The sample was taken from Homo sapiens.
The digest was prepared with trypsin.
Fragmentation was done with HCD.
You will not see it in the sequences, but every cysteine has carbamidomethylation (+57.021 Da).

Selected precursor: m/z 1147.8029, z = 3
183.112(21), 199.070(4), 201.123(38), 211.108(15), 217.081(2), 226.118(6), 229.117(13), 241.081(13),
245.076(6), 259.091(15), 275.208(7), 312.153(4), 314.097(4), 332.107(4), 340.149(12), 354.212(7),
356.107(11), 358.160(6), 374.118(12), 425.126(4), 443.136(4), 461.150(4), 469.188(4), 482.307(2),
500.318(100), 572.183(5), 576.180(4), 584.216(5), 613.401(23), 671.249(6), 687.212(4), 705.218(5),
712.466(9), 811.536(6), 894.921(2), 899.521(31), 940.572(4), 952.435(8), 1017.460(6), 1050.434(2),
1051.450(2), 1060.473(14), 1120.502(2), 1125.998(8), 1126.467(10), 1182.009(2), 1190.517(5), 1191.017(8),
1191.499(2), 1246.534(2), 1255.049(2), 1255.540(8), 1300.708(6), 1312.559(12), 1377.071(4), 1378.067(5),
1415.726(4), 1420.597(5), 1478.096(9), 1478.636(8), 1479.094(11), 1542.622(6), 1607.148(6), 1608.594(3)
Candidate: EVEEDSEDEEMSEDEEDDSSGEEVVIPQKK (very strong, 99%)
PTMs: none | Molecular formula: C137H213N33O68S | Theoretical neutral mass: 3440.3944 Da | Intensity explained: 76% | Protein: Nucleolin (NCL, P19338) | Neutral mass: 3440.387 Da | Stretches of unproven order: E1-V2, S12-E13, E15-D17, S19-E22, P27-Q28
Fragment ions: [(275.208, "y2"), (500.318, "y4"), (613.401, "y5"), (712.466, "y6"), (811.536, "y7"), (940.572, "y8"), (1300.708, "y12"), (1415.726, "y13"), (894.921, "y16++"), (952.435, "y17++"), (1060.473, "y19++"), (1125.998, "y20++"), (1190.517, "y21++"), (1255.049, "y22++"), (1312.559, "y23++"), (1377.071, "y24++"), (1420.597, "y25++"), (1478.096, "y26++"), (1542.622, "y27++"), (1607.148, "y28++"), (229.117, "b2"), (358.160, "b3"), (482.307, "y4-H2O"), (1182.009, "y21-NH3++"), (1246.534, "y22-NH3++"), (211.108, "b2-H2O"), (340.149, "b3-H2O"), (469.188, "b4-H2O"), (584.216, "b5-H2O"), (671.249, "b6-H2O"), (201.123, "a2"), (199.070, "internal-SE-H2O"), (217.081, "internal-SE"), (226.118, "internal-PQ"), (241.081, "internal-EE-H2O"), (245.076, "internal-ED"), (259.091, "internal-EE"), (314.097, "internal-EDS-H2O"), (332.107, "internal-EDS"), (354.212, "internal-PQK"), (356.107, "internal-EED-H2O"), (374.118, "internal-EED"), (461.150, "internal-EEDS"), (1191.017, "y21++ isotope")]